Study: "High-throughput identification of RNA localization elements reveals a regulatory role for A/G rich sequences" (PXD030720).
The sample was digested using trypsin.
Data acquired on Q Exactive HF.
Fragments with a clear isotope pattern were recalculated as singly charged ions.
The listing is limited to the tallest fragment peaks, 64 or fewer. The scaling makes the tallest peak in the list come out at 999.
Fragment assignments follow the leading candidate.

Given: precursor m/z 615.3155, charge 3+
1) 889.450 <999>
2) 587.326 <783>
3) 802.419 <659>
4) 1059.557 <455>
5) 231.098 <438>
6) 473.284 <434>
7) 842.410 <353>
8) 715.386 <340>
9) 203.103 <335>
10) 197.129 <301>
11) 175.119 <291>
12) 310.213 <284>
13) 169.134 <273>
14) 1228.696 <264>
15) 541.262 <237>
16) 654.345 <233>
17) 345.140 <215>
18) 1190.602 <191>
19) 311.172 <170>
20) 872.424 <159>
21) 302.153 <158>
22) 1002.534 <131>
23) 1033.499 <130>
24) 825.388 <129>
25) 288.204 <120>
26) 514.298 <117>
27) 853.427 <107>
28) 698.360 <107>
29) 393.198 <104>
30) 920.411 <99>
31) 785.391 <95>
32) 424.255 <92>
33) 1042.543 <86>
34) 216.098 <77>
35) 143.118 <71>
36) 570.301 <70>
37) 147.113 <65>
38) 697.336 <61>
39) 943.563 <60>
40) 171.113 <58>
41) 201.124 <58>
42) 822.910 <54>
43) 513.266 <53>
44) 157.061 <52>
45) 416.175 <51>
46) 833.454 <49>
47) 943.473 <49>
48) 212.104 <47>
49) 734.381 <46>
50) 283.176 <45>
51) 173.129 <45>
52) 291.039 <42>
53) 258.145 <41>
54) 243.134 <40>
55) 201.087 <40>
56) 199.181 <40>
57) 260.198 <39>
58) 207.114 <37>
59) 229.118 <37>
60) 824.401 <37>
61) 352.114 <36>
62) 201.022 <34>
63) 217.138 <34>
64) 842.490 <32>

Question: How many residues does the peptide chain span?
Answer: Residue count: 17.

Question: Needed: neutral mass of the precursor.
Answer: Applying (m/z − 1.00728) × 3 yields 1842.925 Da.

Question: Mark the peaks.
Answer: 175.119: y(1); 288.204: y(2); 473.284: y(4); 587.326: y(5); 715.386: y(6); 802.419: y(7); 889.450: y(8); 1002.534: y(9); 1059.557: y(10); 1190.602: y(11); 231.098: b(2); 345.140: b(3); 541.262: b(5); 654.345: b(6); 785.391: b(7); 842.410: b(8); 570.301: y(5)-NH3; 698.360: y(6)-NH3; 393.198: y(7)-NH3^2+; 872.424: y(8)-NH3; 824.401: b(8)-H2O; 825.388: b(8)-NH3; 203.103: a(2); 513.266: a(5); 143.118: int. GL-CO; 169.134: int. PV-CO; 171.113: int. GL; 173.129: int. LS-CO; 197.129: int. PV; 201.124: int. LS; 212.104: int. NP; 216.098: int. SQ; 258.145: int. GLS; 302.153: int. IMG; 310.213: int. PVI; 311.172: int. NPV; 424.255: int. NPVI

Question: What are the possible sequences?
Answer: TENPVIMGLSSQNGQLR, secure

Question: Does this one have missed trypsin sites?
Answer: Count: 0.

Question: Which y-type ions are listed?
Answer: y1, y2, y4, y5, y6, y7, y8, y9, y10 and y11.

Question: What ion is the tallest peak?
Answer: m/z 889.450 represents y(8), namely the last 8 residues (SSQNGQLR), charge 1+.

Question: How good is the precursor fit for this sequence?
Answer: The mass error is -0.6 ppm, as the calculated m/z is 615.3159.